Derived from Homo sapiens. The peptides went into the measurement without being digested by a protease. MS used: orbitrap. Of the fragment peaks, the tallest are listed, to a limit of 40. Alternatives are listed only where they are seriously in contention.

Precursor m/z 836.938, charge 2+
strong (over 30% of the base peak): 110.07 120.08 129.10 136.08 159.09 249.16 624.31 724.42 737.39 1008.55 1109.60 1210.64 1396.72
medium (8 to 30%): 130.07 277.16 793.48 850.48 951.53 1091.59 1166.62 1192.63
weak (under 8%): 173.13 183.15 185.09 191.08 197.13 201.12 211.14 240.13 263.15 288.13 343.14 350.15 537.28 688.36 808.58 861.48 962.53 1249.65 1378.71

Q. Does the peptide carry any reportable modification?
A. No reportable modification.

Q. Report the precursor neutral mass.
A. Take the m/z, subtract 1.00728, multiply what remains by 2, and you get 1671.861 Da.

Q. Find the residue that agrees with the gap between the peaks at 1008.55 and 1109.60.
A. Observed 101.05, residue mass 101.05, matched to threonine (T).

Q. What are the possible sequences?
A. LYWTTGTIISSQRF [99%]

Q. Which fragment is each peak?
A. 537.28 (y4) | 624.31 (y5) | 737.39 (y6) | 850.48 (y7) | 951.53 (y8) | 1008.55 (y9) | 1109.60 (y10) | 1210.64 (y11) | 1396.72 (y12) | 277.16 (b2) | 1091.59 (y10-H2O) | 1192.63 (y11-H2O) | 1378.71 (y12-H2O) | 249.16 (a2) | 173.13 (int. IS-CO) | 201.12 (int. IS) | 288.13 (int. WT) | 350.15 (int. YW) | 120.08 (imm(F)) | 136.08 (imm(Y)) | 159.09 (imm(W))

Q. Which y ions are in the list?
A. y4, y5, y6, y7, y8, y9, y10, y11 and y12.

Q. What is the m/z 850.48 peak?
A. Identity of m/z 850.48: y7 - the last 7 residues (IISSQRF), charge 1+.

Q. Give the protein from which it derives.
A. Epoxide hydrolase 1 (EPHX1, P07099), residues 360 to 373.

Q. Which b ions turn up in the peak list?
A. b2.